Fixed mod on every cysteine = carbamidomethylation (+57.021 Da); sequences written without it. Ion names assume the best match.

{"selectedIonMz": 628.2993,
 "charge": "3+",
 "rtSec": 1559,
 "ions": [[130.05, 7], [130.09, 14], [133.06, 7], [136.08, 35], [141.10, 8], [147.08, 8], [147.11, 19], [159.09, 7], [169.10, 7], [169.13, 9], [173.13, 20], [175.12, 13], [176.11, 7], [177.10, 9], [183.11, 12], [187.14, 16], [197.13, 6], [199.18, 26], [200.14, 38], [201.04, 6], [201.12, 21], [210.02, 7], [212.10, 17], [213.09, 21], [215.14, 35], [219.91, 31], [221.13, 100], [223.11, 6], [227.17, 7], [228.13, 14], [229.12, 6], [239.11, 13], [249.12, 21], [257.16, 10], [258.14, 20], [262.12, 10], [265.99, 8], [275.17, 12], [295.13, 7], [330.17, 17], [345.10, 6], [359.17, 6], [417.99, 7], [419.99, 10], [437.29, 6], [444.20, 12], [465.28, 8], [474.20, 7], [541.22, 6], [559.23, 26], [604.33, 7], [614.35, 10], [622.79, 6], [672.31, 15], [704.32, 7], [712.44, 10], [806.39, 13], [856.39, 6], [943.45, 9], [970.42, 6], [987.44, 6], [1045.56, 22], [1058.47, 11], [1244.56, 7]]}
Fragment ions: 147.11 (y1); 275.17 (y2); 604.33 (y5); 806.39 (y7); 943.45 (y8); 1058.47 (y9); 1244.56 (y11); 622.79 (y11^2+); 704.32 (y12^2+); 249.12 (b2); 130.09 (y1-NH3); 257.16 (y2-H2O); 258.14 (y2-NH3); 221.13 (a2); 330.17 (internal-SLE); 136.08 (Y immonium)
Top candidate: TFNIYSVDHSDSLEQK
Posterior probability: 99%
Calculated monoisotopic mass: 1881.8745 Da | Precursor error: +0.8 ppm | Bond coverage: 9 of 15 | Protein match: HECT-type E3 ubiquitin transferase (PF3D7_0826100, Q8IB94) | Precursor neutral mass: 1881.876 Da | Stretches of unproven order: T1-F2, N3-I4, S6-V7, S10-D11, S12-E14

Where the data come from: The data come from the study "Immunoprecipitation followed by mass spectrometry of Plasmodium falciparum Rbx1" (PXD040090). The biological source of the sample is Plasmodium falciparum 3D7. The sample: treatment: Myc-Trap immunoprecipitation; extract: anti-Myc immunoprecipitate eluate. Enzyme: trypsin. Data were collected with HCD fragmentation on Q Exactive HF.